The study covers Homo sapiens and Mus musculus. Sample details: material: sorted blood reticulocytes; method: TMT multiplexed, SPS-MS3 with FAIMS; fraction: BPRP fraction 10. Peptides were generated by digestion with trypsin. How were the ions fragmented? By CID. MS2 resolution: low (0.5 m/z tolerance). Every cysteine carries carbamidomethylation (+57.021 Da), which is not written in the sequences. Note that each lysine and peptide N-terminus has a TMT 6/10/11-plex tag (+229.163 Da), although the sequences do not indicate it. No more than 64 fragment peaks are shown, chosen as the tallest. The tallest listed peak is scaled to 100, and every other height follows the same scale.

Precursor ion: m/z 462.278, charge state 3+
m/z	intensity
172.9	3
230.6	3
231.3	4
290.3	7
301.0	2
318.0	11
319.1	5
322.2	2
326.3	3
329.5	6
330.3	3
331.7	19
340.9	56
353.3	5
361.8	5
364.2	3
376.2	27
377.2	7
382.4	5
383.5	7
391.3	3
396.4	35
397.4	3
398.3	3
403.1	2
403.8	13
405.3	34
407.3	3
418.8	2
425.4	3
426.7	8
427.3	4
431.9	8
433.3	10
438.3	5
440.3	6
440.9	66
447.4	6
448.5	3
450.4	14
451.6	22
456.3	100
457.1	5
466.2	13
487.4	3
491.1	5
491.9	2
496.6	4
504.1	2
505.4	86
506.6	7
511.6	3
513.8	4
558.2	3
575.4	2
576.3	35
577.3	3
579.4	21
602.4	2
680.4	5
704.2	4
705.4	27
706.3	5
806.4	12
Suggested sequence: HVITAEEK, 0.80; else VHLETAEK, 0.10
Observed mass: 1383.812 Da
Matched peaks (top candidate):
y3^2+ 318.0
b4-H2O^2+ 331.7
b4^2+ 340.9
y4^2+ 353.3
y1 376.2
y1 13C 377.2
y5^2+ 403.8
a2 438.3
b6^2+ 440.9
p-H2O^3+ 456.3
b2 466.2
y2 or b7^2+ 505.4
b3 579.4
b4 680.4
y4 705.4
y4 13C 706.3
y5 806.4